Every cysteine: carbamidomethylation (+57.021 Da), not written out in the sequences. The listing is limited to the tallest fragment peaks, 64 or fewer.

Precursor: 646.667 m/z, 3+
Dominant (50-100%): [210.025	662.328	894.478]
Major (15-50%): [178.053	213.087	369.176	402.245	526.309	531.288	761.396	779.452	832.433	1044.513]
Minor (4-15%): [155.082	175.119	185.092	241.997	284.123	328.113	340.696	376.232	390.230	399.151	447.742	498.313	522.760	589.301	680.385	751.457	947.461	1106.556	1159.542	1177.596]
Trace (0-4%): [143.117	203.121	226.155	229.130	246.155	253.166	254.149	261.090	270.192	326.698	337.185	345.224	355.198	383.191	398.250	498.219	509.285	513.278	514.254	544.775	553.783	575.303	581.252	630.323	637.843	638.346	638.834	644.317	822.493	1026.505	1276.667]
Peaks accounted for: y1 +R = 175.12 | y2 +A = 246.16 | y3 +V = 345.22 | y4 +G = 402.25 | y5 +E = 531.29 | y6 +M = 662.33 | y7 +V = 761.40 | y8 +A = 832.43 | y9 +D = 947.46 | y10 +P = 1044.51 | y10^2 = 522.76 | y11 +D = 1159.54 | y15^3 = 514.25 | b2 +LR = 270.19 | b3 +Q = 398.25 | b4 +Q = 526.31 | b6 +PG = 680.39 | b6^2 = 340.70 | b7 +V = 779.45 | b7^2 = 390.23 | b8 +D = 894.48 | b8^2 = 447.74 | b10 +PD = 1106.56 | b10^2 = 553.78 | b11 +A = 1177.60 | b11^2 = 589.30 | b12 +V = 1276.67 | b12^2 = 638.83 | y2-NH3 = 229.13 | y5-H2O = 513.28 | y6-H2O = 644.32 | y10-H2O = 1026.51 | b2-NH3 = 253.17 | b4-NH3 = 509.29 | b10-H2O^2 = 544.78 | b12-NH3^2 = 630.32 | a4 = 498.31 | a7 = 751.46 | int PG = 155.08 | int DP-CO = 185.09 | int DP = 213.09 | int PGV = 254.15 | int ME = 261.09 | int PDA = 284.12 | int DPD = 328.11 | int PGVD = 369.18 | int PDAV = 383.19 | int DPDA = 399.15 | int PGVDPD = 581.25
Proposed peptides: {"LRQQPGVDPDAVMEGVAR": "99%"}
Explained intensity: 77%; Cleavages seen: 15 of 17; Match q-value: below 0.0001; From protein: Tol-Pal system protein TolQ (tolQ, P50598); Residues: 98-115; Organism: Pseudomonas aeruginosa; Observed mass: 1936.979 Da; Order taken from the database: L1-R2, P5-G6

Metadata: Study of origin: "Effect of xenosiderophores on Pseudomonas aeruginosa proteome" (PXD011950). The analysed material came from Pseudomonas aeruginosa PAO1. Sample details: strain: PAO1; material: cell lysate; medium: iron-starvation medium. Digest: trypsin. Spectra were acquired on Q Exactive.